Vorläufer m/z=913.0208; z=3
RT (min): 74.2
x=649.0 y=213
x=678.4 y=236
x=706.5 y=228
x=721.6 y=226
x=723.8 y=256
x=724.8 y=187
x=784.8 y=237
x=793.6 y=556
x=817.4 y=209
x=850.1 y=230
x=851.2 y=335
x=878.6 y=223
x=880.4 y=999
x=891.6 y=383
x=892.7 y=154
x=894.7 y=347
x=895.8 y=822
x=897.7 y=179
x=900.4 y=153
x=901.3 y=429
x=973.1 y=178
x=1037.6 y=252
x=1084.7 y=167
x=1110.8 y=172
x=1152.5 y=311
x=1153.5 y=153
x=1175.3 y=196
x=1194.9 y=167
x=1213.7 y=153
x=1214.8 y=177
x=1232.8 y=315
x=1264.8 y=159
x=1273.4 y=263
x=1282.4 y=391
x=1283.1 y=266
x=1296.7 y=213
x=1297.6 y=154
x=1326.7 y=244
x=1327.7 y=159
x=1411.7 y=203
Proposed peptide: HLVC(pam)NGDQDC(cam)LDGSDEDDC(cam)EDVR, 0.65
Annotated peaks:
b14²⁺ or y6: 793.6
b22²⁺: 1282.4
b15²⁺: 851.2
b21²⁺: 1232.8
y9: 1152.5
y8: 1037.6
b11: 1326.7
y5: 678.4
y12²⁺: 706.5
b12²⁺: 721.6
y11: 1296.7
y11²⁺: 649.0
y12: 1411.7
b20²⁺: 1175.3
b17²⁺: 973.1
b19²⁺: 1110.8
y20²⁺: 1194.9
b11 13C: 1327.7
y11 13C: 1297.6
y9 13C: 1153.5
b10: 1213.7
y15²⁺: 900.4

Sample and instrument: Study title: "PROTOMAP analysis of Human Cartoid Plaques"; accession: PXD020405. The sample analysed here came from Homo sapiens. Sample details: material: carotid atherosclerotic plaque tissue; clinical group: carotid atherosclerosis; method: SDS-PAGE in-gel tryptic digest, label-free LC-MS/MS; fraction: gel band 160701145910. The enzyme used for digestion was trypsin. The spectra were recorded with CID fragmentation. Expect fragment mass errors of up to 0.5 m/z.